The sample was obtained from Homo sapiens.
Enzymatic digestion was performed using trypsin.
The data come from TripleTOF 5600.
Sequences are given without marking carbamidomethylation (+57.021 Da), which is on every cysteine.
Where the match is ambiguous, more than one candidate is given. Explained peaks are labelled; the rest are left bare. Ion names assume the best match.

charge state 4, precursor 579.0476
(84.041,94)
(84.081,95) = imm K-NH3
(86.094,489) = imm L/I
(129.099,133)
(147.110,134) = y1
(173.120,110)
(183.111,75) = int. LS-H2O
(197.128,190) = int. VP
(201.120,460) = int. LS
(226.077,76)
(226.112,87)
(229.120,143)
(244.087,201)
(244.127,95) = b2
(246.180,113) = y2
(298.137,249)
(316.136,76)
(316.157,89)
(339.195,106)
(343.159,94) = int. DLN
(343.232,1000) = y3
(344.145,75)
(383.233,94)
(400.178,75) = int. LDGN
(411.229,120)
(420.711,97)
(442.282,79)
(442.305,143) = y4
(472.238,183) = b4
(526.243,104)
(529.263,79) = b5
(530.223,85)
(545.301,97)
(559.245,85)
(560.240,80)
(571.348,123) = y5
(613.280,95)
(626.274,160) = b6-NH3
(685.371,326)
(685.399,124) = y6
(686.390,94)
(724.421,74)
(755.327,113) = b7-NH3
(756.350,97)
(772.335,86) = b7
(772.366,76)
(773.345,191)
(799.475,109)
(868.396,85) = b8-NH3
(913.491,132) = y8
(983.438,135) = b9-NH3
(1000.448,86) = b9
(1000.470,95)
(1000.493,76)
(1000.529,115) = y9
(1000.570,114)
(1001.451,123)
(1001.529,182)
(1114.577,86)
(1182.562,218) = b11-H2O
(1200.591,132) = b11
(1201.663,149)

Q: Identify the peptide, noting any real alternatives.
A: DKLDGNELDLSLSDLNEVPVK
Confidence: almost certain